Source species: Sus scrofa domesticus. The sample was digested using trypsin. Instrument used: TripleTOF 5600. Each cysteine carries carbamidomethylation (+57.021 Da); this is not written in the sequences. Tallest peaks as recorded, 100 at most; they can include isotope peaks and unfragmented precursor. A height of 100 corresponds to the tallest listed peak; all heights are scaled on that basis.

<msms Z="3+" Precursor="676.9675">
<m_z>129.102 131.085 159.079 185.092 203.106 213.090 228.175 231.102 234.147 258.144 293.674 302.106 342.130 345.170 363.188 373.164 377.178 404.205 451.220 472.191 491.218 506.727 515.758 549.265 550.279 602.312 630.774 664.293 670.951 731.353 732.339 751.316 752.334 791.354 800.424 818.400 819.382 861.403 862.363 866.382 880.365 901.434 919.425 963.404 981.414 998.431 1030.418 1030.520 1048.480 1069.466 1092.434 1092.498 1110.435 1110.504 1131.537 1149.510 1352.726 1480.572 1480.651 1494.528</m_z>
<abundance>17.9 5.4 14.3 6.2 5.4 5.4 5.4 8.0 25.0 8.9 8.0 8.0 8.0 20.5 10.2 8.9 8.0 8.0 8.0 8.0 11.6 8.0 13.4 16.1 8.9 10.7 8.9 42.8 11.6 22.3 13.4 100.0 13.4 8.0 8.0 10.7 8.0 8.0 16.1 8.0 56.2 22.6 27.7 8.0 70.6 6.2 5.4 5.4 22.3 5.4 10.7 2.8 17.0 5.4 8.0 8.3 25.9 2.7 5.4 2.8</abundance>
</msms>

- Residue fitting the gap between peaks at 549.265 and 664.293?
  The spacing of 115.028 matches aspartate (D), whose residue mass is 115.027.

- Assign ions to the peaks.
  - y2, 234.147
- y3, 363.188
- y4, 549.265
- y5, 664.293
- y6, 751.316
- y7, 880.365
- y8, 981.414
- y8²⁺, 491.218
- y9, 1110.435
- b2, 159.079
- b3, 258.144
- b6, 602.312
- b7, 731.353
- b8, 818.400
- b9, 919.425
- b10, 1048.480
- b11, 1149.510
- b14, 1480.651
- y1-H2O, 129.102
- y3-H2O, 345.170
- y7-H2O, 862.363
- y8-H2O, 963.404
- y9-H2O, 1092.434
- b9-H2O, 901.434
- b9-H2O²⁺, 451.220
- b11-H2O, 1131.537
- b12-H2O²⁺, 630.774
- prec-H2O³⁺, 670.951

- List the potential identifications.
  SAVKSEESTETESDWESK
Assignment confidence: 99%